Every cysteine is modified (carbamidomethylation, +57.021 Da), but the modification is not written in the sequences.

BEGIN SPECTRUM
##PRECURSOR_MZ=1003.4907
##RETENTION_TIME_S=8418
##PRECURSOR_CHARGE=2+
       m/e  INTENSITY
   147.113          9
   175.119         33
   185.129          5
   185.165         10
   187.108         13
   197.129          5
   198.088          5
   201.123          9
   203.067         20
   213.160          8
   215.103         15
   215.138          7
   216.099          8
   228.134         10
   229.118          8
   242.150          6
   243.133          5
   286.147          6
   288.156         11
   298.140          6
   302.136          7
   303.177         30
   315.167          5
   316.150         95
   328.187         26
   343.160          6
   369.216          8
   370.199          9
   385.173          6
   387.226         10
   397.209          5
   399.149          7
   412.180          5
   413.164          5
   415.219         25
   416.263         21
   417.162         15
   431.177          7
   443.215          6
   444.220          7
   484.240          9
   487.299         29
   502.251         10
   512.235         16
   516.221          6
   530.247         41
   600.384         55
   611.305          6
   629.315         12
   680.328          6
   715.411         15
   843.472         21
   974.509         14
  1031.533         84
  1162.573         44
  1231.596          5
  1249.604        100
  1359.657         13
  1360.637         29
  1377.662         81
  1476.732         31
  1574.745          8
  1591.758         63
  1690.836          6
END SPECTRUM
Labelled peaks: y1+ +R 175.119 | y2+ +Q 303.177 | y3+ +I 416.263 | y4+ +A 487.299 | y5+ +L 600.384 | y6+ +D 715.411 | y7+ +Q 843.472 | y8+ +M 974.509 | y9+ +G 1031.533 | y10+ +M 1162.573 | y11+ +S 1249.604 | y12+ +Q 1377.662 | y13+ +V 1476.732 | y14+ +D 1591.758 | y15+ +V 1690.836 | b2+ +SD 203.067 | b3+ +L 316.150 | b4+ +V 415.219 | b5+ +D 530.247 | b6+ +V 629.315 | y11-H2O+ 1231.596 | y12-H2O+ 1359.657 | y12-NH3+ 1360.637 | y12-H2O++ 680.328 | y14-NH3+ 1574.745 | b3-H2O+ 298.140 | b4-H2O+ 397.209 | b5-H2O+ 512.235 | b6-H2O+ 611.305 | a3+ 288.156 | a4+ 387.226 | a5+ 502.251 | int(LA) 185.129 | int(LV-CO) 185.165 | int(VD-CO) 187.108 | int(QS-H2O) 198.088 | int(DL-CO) 201.123 | int(LV) 213.160 | int(VD) 215.103 | int(QS) 216.099 | int(VQ) 228.134 | int(DL) 229.118 | int(IQ) 242.150 | int(VQS) 315.167 | int(DLV) 328.187 | int(DVQ) 343.160 | int(DLVD) 443.215
Likeliest peptide: SDLVDVQSMGMQDLAIQR, probability 99%
Modified residues: none
Molecular formula: C82H140N24O30S2
Mass error: +3.0 ppm
Explained intensity: 90%
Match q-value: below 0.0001
Observed mass: 2004.967 Da

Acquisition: The study's record names Caenorhabditis elegans and Homo sapiens. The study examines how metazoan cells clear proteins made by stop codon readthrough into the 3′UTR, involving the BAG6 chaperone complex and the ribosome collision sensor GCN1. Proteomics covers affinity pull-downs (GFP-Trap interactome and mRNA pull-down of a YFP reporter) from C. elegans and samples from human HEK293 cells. Digestion was done with trypsin. Setup: Q Exactive HF, HCD.